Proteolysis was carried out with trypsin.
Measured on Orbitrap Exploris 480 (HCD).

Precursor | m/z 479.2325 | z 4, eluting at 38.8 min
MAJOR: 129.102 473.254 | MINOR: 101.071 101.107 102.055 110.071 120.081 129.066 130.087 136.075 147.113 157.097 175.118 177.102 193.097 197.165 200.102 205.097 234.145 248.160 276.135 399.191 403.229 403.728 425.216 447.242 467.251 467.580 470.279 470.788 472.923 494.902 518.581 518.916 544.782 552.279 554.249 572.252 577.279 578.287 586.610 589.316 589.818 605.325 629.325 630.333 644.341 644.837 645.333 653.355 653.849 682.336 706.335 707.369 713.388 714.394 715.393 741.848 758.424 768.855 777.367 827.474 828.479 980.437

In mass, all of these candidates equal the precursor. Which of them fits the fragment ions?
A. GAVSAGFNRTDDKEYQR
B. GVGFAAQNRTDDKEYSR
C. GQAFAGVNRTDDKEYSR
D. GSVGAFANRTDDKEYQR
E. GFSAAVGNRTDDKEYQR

B fits best. The matched b and y ions number 2 for A, 11 for B, 4 for C, 1 for D and 2 for E.

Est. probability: 0.99
Annotated peaks:
129.102 a2
777.367 y13²⁺
136.075 immonium Y
741.848 y12²⁺
120.081 immonium F
706.335 y11²⁺
157.097 b2
586.610 y15³⁺
518.916 y13³⁺+i
518.581 y13³⁺
102.055 immonium E
101.071 immonium Q
554.249 y4
494.902 y12³⁺
399.191 y6²⁺
276.135 int. GFA
175.118 y1
425.216 y3
101.107 immonium K
768.855 y13-NH3²⁺